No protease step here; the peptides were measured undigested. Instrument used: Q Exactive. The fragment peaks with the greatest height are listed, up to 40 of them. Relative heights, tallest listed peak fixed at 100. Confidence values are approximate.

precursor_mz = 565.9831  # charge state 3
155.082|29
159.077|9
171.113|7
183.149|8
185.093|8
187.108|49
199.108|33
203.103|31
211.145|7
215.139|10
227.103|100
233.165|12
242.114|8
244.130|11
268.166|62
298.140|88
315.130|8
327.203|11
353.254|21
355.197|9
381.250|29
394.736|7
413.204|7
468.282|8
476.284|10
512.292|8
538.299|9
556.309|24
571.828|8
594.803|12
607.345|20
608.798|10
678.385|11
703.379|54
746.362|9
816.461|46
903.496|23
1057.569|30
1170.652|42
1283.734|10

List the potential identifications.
{"GEQKLFISPGLLPEAP": "99%"}

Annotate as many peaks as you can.
- 187.108: y2 +AP
- 413.204: y4 +PE
- 315.130: b3 +GEQ
- 556.309: b5 +KL
- 703.379: b6 +F
- 816.461: b7 +I
- 903.496: b8 +S
- 1057.569: b10 +PG
- 1170.652: b11 +L
- 1283.734: b12 +L
- 298.140: y3-H2O
- 678.385: y7-H2O
- 538.299: b5-H2O
- 159.077: a2
- 155.082: internal PG
- 171.113: internal GL
- 183.149: internal LP-CO
- 185.093: internal SP
- 199.108: internal PE-CO
- 211.145: internal LP
- 227.103: internal PE
- 242.114: internal SPG
- 268.166: internal PGL
- 355.197: internal ISPG
- 381.250: internal PGLL
- 607.345: internal PGLLPE

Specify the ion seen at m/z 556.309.
Peak at m/z 556.309, assigned b5: the first 5 residues (GEQKL), charge 1+.